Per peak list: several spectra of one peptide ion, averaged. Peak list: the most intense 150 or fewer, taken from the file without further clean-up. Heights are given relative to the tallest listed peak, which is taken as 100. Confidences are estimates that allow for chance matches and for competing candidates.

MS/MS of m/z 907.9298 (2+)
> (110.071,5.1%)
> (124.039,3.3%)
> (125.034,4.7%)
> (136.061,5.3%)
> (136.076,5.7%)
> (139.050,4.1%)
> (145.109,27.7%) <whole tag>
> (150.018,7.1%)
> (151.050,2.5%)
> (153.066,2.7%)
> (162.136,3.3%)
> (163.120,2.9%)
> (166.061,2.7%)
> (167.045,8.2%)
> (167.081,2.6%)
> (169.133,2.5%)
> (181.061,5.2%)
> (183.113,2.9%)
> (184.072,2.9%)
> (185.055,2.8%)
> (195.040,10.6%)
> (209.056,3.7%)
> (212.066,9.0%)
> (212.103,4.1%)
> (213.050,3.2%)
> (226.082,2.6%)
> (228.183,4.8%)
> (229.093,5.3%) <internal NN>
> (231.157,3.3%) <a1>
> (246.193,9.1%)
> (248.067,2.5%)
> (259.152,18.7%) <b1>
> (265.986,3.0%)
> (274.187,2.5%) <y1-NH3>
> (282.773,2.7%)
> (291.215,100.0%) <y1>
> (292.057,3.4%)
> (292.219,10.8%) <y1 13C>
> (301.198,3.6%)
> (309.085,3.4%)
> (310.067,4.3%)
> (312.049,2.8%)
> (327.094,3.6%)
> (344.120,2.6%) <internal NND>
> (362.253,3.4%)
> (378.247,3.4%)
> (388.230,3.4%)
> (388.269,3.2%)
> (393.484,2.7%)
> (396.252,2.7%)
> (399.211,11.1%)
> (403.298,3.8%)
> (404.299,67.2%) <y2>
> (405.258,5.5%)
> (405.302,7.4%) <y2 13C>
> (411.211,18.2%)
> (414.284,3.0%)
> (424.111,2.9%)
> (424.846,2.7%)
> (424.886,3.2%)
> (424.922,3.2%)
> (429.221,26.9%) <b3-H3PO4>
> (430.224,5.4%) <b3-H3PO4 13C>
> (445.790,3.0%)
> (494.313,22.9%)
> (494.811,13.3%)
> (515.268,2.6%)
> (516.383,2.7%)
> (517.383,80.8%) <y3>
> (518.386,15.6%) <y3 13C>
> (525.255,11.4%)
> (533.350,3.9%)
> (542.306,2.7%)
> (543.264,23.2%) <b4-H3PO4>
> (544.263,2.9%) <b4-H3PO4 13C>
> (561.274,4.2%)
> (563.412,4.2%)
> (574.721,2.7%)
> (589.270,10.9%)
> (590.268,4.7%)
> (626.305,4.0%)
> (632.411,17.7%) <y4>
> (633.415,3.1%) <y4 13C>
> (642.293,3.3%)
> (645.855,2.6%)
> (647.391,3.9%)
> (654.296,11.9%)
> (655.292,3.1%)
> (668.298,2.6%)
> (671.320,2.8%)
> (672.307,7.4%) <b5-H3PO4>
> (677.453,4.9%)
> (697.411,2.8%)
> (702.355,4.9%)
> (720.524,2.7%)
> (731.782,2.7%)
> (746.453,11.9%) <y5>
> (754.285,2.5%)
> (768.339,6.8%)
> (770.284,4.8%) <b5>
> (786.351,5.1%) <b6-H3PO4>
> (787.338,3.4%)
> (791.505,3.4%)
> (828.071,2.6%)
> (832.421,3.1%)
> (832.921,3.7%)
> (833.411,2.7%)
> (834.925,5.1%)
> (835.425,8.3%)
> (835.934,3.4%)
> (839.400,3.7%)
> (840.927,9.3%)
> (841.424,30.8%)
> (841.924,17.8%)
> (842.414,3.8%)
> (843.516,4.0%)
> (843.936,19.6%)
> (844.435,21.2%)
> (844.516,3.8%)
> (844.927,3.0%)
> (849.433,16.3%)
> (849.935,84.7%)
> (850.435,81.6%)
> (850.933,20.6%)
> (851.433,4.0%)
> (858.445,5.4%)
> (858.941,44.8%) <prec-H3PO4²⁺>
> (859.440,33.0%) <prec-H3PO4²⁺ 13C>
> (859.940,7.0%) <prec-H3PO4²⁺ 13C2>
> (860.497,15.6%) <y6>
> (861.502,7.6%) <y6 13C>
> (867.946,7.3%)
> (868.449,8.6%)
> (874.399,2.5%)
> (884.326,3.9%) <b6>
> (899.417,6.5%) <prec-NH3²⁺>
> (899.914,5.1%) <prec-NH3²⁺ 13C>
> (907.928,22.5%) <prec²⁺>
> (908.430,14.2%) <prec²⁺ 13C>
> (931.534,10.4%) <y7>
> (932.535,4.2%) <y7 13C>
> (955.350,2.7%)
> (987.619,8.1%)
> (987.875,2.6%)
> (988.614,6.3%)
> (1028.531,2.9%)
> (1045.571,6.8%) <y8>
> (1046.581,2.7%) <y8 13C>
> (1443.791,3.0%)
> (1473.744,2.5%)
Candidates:
- (itraq4)-NST(ph)NENANNDLLK(itraq4): tentative, 60%
- (itraq4)-NS(ph)TNENANNDLLK(itraq4): doubtful, 35%

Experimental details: Source species: Plasmodium falciparum. Method used for fragmentation: HCD.